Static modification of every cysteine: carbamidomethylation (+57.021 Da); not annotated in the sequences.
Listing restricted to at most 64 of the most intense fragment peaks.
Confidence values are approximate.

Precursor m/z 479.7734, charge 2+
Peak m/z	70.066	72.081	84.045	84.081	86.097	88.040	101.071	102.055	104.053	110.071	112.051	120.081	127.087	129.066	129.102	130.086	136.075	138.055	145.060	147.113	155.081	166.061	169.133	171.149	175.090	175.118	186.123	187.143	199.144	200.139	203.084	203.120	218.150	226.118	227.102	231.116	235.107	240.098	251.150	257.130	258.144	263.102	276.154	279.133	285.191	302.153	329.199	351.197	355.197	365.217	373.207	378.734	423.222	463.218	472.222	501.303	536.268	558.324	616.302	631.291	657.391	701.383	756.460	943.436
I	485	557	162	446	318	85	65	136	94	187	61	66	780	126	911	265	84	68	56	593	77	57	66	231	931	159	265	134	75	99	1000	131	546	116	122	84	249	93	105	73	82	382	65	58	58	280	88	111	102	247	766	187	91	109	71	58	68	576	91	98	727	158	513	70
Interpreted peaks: y1 at 147.113; y2 at 276.154; y3 at 373.207; y4 at 501.303; y5 at 558.324; y6 at 657.391; y6++ at 329.199; y7 at 756.460; y7++ at 378.734; b2 at 203.084; b3 at 302.153; y1-H2O at 129.102; y1-NH3 at 130.086; y2-H2O at 258.144; y3-H2O at 355.197; a2 at 175.090; internal VV-CO at 171.149; internal GK at 186.123; internal VV at 199.144; internal MV-CO at 203.120; internal PE at 227.102; internal MV at 231.116; internal VGK at 285.191; imm. P at 70.066; imm. V at 72.081; imm. E-H2O at 84.045; imm. K-NH3 at 84.081; imm. E at 102.055; imm. M at 104.053
Peptide matches:
  AMVVGKPEK [secure, 99%]
Modified residues: none | Formula: C42H75N11O12S | Theoretical neutral mass: 957.5317 Da | Precursor error: +0.5 ppm | Matched intensity: 66% | Cleavages seen: 7 of 8 | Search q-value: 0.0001 | Protein match: Haloacid dehalogenase-like hydrolase domain-containing protein 2 (Hdhd2, Q3UGR5) | Location: 174-182 | Species: Mus musculus

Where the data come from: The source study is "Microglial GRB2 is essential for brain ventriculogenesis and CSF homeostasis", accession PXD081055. Origin (species): Mus musculus. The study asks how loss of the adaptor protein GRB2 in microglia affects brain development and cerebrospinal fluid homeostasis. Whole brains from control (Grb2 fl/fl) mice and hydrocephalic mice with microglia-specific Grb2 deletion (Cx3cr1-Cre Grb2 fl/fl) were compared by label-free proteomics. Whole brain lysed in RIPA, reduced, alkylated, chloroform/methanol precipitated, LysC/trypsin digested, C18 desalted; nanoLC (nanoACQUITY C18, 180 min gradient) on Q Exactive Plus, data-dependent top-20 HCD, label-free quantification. Sample conditions: material: whole brain; genotype: microglia-specific Grb2 knockout (Cx3cr1-Cre Grb2 fl/fl); health: hydrocephalus. Cleaved with trypsin. Acquisition details: instrument Q Exactive Plus, fragmentation HCD.